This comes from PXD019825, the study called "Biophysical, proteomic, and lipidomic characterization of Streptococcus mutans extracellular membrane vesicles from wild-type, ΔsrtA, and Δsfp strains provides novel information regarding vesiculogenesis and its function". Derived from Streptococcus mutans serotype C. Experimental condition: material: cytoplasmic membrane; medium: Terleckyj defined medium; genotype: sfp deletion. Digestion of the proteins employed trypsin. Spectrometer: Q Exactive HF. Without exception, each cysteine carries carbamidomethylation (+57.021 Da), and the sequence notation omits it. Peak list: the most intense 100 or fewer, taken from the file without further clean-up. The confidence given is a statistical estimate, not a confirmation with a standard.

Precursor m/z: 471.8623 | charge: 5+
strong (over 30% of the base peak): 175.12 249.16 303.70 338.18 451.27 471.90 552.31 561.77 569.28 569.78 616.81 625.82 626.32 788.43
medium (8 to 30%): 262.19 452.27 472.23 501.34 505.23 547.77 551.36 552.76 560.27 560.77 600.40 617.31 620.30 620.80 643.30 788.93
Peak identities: 338.18 (y2), 552.31 (y4), 451.27 (y3), 788.43 (b14²⁺), 175.12 (y1), 551.36 (b5), 788.93 (b14²⁺ iso1), 452.27 (y3 iso1)
Proposed sequence: ALRPLPEKFHGLTDVETIYR
Match confidence: 0.90
Matched intensity: 31%
Backbone bonds with an ion: 6 of 19
From protein: Lysine--tRNA ligase (lysS, Q8DUW8)
Location: 143-162
Measured neutral mass: 2354.275 Da
Stretches of unproven order: A1-L5, P6-D14, V15-E16